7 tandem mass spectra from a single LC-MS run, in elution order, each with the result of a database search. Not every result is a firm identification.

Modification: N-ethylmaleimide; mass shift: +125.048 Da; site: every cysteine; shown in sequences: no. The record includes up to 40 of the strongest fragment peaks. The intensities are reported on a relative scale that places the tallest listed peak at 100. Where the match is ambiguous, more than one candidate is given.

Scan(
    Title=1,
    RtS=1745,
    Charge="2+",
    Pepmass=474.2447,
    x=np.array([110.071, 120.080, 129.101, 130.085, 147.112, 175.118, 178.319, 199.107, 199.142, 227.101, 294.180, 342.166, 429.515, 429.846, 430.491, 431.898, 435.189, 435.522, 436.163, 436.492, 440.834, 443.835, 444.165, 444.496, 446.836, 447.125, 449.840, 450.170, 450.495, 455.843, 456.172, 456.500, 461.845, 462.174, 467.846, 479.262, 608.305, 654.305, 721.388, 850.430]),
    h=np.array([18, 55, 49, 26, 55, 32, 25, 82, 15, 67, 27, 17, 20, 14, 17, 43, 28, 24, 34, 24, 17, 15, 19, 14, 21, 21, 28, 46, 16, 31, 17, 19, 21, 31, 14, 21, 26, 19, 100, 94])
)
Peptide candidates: {"PELENAFK": 0.99}
Matched intensity: 49%
Identified fragments:
  721.39 y(6)
  850.43 y(7)
  199.11 a(2)
  227.10 b(2)
  120.08 immonium F
  147.11 y(1)
  129.10 y(1)-H2O
  294.18 y(2)
  608.31 y(5)
  130.09 y(1)-NH3
  479.26 y(4)
  654.31 b(6)

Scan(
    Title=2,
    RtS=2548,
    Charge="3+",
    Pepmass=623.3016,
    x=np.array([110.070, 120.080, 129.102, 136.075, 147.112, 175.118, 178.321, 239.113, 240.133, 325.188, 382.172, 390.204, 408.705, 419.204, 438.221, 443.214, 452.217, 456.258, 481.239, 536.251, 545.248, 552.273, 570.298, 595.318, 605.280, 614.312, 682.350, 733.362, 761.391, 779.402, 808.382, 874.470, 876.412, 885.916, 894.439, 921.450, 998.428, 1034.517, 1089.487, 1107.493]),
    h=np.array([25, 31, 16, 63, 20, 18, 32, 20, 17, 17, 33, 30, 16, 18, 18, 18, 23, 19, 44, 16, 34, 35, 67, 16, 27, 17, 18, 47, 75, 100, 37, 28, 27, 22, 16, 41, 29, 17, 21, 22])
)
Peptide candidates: {"RAIDNYT[Dehydrated]SADPSFATTR": 0.60, "RAIDNYTSAD[Dehydrated]PSFATTR": 0.20, "RAIDNYTS[Dehydrated]ADPSFATTR": 0.10}
The fragments leave the site open.
Identified fragments (first sequence):
  779.40 y(7)
  761.39 y(7)-H2O
  570.30 b(5)
  136.08 immonium Y
  733.36 b(6)
  545.25 b(10)^2+
  120.08 immonium F
  390.20 y(7)^2+
  876.41 y(8)-H2O
  452.22 b(8)^2+
  1089.49 b(10)
  456.26 b(4)
  682.35 y(6)
  175.12 y(1)
  443.21 b(8)-H2O^2+
  595.32 y(5)
  408.71 b(7)^2+
  536.25 b(10)-H2O^2+
  894.44 y(8)

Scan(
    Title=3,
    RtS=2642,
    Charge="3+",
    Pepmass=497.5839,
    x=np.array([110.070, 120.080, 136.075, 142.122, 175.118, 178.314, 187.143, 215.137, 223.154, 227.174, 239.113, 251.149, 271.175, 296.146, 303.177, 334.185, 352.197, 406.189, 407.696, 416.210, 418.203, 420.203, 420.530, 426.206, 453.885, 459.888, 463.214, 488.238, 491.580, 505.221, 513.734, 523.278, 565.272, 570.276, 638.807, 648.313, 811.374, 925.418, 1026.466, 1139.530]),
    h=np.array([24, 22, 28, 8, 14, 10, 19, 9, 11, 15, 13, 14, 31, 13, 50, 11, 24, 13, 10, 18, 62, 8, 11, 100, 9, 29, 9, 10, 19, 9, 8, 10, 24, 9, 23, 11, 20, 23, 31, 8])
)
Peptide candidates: {"LTHLTNYT[Dehydrated]FDGAR": 0.90}
Matched intensity: 81%
Identified fragments:
  426.21 y(11)^3+
  418.20 y(4)
  303.18 y(3)
  1026.47 y(9)
  459.89 y(12)^3+
  136.08 immonium Y
  565.27 y(5)
  110.07 immonium H
  352.20 b(3)
  925.42 y(8)
  638.81 y(11)^2+
  120.08 immonium F
  811.37 y(7)
  491.58 precursor-H2O^3+
  187.14 a(2)
  175.12 y(1)
  251.15 internal-HL
  406.19 y(7)^2+
  239.11 internal-TH
  223.15 internal-HL-CO
  334.19 b(3)-H2O
  648.31 y(6)
  463.21 y(8)^2+
  215.14 b(2)
  505.22 y(9)-NH3^2+
  570.28 y(10)^2+
  1139.53 y(10)
  513.73 y(9)^2+

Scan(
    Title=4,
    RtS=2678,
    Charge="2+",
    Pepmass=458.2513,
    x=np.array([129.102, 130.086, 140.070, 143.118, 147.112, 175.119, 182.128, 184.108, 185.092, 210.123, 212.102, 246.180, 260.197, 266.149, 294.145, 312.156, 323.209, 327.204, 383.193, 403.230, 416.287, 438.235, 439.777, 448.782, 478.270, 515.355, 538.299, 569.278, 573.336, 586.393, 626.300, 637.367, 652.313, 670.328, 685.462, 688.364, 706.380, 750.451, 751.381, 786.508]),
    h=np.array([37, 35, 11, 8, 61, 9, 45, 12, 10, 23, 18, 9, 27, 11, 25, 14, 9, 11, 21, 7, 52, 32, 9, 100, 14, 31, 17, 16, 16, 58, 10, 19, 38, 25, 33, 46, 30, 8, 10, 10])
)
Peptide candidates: unknown

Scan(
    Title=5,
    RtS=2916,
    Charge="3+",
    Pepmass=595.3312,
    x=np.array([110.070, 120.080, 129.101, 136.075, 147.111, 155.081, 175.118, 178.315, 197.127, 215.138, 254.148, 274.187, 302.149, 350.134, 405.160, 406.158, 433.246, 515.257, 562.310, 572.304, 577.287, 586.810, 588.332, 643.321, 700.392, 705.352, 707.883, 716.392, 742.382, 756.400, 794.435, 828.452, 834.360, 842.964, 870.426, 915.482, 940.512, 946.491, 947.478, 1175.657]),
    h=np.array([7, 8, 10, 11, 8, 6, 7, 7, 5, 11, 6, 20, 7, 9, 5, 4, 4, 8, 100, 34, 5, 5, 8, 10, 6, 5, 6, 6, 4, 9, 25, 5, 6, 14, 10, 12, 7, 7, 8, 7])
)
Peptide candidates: {"VPGVQQPLHQIVH[Oxidation]STK": 0.70}
Identified fragments:
  562.31 y(15)^3+
  794.44 y(14)^2+
  842.96 y(15)^2+
  129.10 y(1)-H2O
  147.11 y(1)
  588.33 y(10)^2+
  1175.66 y(10)
  110.07 immonium H
  700.39 y(6)
  707.88 y(12)-NH3^2+
  254.15 b(3)
  716.39 y(12)^2+
  828.45 y(7)
  197.13 b(2)

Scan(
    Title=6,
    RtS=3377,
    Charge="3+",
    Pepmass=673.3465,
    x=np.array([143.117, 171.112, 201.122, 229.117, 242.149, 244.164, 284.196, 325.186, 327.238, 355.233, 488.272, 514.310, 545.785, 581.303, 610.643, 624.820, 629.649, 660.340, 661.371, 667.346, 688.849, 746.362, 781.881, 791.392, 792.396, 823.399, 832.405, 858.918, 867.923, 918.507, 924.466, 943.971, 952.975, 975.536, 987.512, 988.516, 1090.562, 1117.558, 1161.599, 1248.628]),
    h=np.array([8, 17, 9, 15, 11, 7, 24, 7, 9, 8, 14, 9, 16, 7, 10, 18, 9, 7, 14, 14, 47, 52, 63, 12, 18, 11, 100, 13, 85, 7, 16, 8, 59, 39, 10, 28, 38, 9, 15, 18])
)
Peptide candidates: {"IGLATADGASAN[Deamidated]GGSLFNRPK": 0.99}
Matched intensity: 87%
Identified fragments:
  832.41 y(17)^2+
  867.92 y(18)^2+
  781.88 y(16)^2+
  952.98 y(20)^2+
  746.36 y(15)^2+
  688.85 y(14)^2+
  975.54 y(9)
  1090.56 y(10)
  284.20 b(3)
  624.82 y(12)^2+
  1248.63 y(12)
  171.11 b(2)
  545.79 y(10)^2+
  924.47 y(19)^2+
  1161.60 y(11)
  667.35 precursor-H2O^3+
  661.37 y(5)
  488.27 y(9)^2+
  858.92 y(18)-H2O^2+
  823.40 y(17)-H2O^2+
  242.15 internal-GLA
  327.24 a(4)
  514.31 y(4)
  201.12 internal-SL
  355.23 b(4)
  943.97 y(20)-H2O^2+
  143.12 a(2)
  581.30 y(11)^2+
  918.51 y(8)
  244.16 y(2)
  660.34 y(13)^2+

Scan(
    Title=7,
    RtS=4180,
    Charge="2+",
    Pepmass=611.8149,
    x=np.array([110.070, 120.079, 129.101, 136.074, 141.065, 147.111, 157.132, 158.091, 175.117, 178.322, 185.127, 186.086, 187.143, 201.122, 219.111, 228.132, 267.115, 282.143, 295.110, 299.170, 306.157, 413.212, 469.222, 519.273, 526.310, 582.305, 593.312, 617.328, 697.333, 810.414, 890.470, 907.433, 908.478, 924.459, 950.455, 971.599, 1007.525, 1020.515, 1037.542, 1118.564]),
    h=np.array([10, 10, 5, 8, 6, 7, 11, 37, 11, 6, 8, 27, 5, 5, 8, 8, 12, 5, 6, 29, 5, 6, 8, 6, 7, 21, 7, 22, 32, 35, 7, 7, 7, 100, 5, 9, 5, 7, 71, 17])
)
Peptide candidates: {"NALNLDLYMR": 0.99}
Matched intensity: 75% | Cleavage: one end was not made by the enzyme
Identified fragments:
  924.46 y(7)
  1037.54 y(8)
  158.09 a(2)
  810.41 y(6)
  697.33 y(5)
  299.17 b(3)
  186.09 b(2)
  582.31 y(4)
  267.12 internal-YM-CO
  175.12 y(1)
  157.13 internal-AL-CO
  136.07 immonium Y
  228.13 internal-LN
  469.22 y(3)
  185.13 internal-AL
  907.43 y(7)-NH3
  1020.52 y(8)-NH3
  295.11 internal-YM
  413.21 b(4)
  519.27 y(8)^2+
  306.16 y(2)
  282.14 b(3)-NH3

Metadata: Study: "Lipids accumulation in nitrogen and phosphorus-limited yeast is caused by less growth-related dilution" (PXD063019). Organisms in this study: Yarrowia lipolytica and Rhodotorula toruloides. The proteins were cleaved with trypsin. Note that fragmentation was by HCD.